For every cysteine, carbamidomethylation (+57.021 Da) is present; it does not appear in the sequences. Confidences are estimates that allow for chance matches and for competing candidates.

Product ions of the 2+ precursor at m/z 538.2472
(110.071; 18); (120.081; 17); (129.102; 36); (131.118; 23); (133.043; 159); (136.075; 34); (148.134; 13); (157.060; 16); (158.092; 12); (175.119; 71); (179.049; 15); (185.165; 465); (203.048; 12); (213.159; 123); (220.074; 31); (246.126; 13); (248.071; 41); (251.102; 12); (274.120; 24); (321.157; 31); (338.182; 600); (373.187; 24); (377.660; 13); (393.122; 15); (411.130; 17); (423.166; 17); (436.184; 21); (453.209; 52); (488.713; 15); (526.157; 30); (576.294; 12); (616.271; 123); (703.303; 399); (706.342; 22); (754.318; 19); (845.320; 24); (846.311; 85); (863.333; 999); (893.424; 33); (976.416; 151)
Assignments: imm C(cam) = 133.043; imm Y = 136.075; y1-NH3 = 158.092; y1 = 175.119; a2 = 185.165; b2 = 213.159; internal CS-CO = 220.074; internal LC-CO = 246.126; internal CS = 248.071; internal SY = 251.102; internal LC = 274.120; y2-NH3 = 321.157; y2 = 338.182; b3 = 373.187; internal CSY-H2O = 393.122; internal CSY = 411.130; y6-H2O^2 = 423.166; y3-NH3 = 436.184; y3 = 453.209; y7^2 = 488.713; internal CSYD = 526.157; y4 = 616.271; y5 = 703.303; y6-H2O = 845.320; y6-NH3 = 846.311; y6 = 863.333; y7 = 976.416
Proposed peptide: VLCSYDYR
How sure: 99%
Modified residues: only the fixed ones | Precursor mass error: -0.5 ppm | Share of listed intensity explained: 93% | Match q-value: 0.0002 | Order not fixed by the main ion series: none

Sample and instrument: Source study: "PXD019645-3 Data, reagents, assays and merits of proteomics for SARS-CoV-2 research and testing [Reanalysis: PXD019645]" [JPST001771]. Recorded for this sample: material: cells. The digesting enzyme was trypsin. The peptides were measured on Orbitrap Fusion Lumos.